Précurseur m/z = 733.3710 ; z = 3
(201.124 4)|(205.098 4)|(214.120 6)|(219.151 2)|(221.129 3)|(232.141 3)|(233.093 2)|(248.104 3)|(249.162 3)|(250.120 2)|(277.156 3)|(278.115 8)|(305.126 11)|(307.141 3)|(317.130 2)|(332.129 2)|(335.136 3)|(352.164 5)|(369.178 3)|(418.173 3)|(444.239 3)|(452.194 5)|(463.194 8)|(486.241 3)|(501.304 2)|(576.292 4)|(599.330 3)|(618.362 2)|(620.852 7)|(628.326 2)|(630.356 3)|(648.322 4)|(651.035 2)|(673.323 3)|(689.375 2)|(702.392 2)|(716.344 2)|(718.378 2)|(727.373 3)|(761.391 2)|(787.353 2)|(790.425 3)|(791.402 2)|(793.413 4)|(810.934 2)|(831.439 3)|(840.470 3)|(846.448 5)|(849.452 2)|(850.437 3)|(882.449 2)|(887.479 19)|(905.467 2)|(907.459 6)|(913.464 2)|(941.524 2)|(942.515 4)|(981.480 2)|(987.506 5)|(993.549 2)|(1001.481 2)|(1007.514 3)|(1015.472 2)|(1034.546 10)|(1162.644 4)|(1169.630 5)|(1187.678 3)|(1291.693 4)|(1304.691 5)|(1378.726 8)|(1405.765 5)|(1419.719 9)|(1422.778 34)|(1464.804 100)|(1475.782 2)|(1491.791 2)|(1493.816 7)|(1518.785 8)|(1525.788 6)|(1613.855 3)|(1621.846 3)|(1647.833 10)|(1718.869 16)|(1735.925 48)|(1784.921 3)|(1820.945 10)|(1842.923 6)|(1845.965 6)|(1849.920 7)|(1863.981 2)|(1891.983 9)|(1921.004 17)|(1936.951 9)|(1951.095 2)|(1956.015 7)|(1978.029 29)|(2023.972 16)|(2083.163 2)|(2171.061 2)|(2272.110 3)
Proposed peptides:
#1 [+57.0215]-YGGQPLFSEKFPTLWSGAR 0.85
PTMs: carbamidomethylation on the N-terminus
Source protein: Heterogeneous nuclear ribonucleoprotein U-like protein 2 (HNRNPUL2, Q1KMD3)
Protein's organism: Homo sapiens
Residues the ladder does not order: P5-L6, W15-R19
Assignments: 576.292: y5; 689.375: y6; 790.425: y7; 887.479: y8; 444.239: y8^2+; 1034.546: y9; 1162.644: y10; 1291.693: y11; 1378.726: y12; 1525.788: y13; 1735.925: y15; 1863.981: y16; 1921.004: y17; 1978.029: y18; 278.115: b2; 335.136: b3; 463.194: b4; 1621.846: y14-17; 810.934: y14-18^2+; 1845.965: y16-18; 317.130: b3-18; 250.120: a2; 307.141: a3; 727.373: prec-18^3+

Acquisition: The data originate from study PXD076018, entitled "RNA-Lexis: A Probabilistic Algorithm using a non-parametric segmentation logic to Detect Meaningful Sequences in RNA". Species of origin: Homo sapiens. Peptides were produced with trypsin as the protease. The mass spectrometer used for acquisition was Orbitrap Exploris 480. Fragment m/z values are singly charged equivalents where a charge could be assigned, and as recorded otherwise.